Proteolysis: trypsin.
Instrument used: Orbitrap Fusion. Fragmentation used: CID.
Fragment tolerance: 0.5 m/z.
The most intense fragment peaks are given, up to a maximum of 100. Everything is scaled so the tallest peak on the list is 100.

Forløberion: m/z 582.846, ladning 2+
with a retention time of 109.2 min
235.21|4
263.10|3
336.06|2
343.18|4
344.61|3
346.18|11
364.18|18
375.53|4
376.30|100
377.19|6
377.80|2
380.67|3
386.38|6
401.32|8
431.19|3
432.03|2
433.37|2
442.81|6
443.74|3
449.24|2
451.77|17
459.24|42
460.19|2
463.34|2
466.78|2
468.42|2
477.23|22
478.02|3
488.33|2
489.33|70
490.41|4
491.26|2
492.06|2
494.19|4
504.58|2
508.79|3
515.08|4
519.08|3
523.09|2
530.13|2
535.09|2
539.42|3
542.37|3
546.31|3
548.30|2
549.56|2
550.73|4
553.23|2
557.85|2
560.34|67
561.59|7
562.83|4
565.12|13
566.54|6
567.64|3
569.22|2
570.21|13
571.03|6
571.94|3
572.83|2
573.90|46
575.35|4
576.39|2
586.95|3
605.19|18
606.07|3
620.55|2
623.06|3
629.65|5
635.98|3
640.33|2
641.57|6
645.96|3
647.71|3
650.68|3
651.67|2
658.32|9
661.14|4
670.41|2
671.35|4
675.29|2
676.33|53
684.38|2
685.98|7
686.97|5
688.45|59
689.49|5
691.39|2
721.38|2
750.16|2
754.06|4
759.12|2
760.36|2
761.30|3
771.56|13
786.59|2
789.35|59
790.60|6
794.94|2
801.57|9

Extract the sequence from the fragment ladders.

The precursor m/z of 582.846 at charge 2+ translates to a neutral mass of 1163.677 Da.

With water plus a proton (19.018) as the starting point, the y ladder from the C-terminus reads:
y1 376.30: +357.28 = K(+229.16)
y2 489.33: +113.03 = L/I
y3 560.34: +71.01 = A
y4 688.45: +128.11 = Q
y5 801.57: +113.12 = L/I
The last y ion falls 363.11 short of MH+, which corresponds to unidentified residues

b series, reading in from the N-terminus, initial value a proton (1.007):
b2 263.10: +262.09 = tentatively D + F, or D + M(+15.99), or M + M, or V + Y, order unknown
b3 364.18: +101.08 = T
b4 477.23: +113.05 = L/I
b5 605.19: +127.96 = Q
b6 676.33: +71.14 = A
b7 789.35: +113.02 = L/I
From the last b ion to the whole peptide (MH+ - H2O): 357.32 = K(+229.16)

Partial sequence: <gap 262.09>TLQALK(tmt). L = Leu or Ile.

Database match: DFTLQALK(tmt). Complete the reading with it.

262.09 = DF (calculated 262.095)
Peptide mass: 1163.675 Da (calculated).

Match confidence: high
Peak assignments: 376.30: y1, 489.33: y2, 560.34: y3, 688.45: y4, 801.57: y5, 451.77: y6++, 263.10: b2, 364.18: b3, 477.23: b4, 605.19: b5, 676.33: b6, 789.35: b7, 542.37: y3-H2O, 346.18: b3-H2O, 459.24: b4-H2O, 658.32: b6-H2O, 573.90: prec-H2O++, 377.19: y1 iso1, 460.19: b4-H2O iso1, 490.41: y2 iso1, 606.07: b5 iso1, 689.49: y4 iso1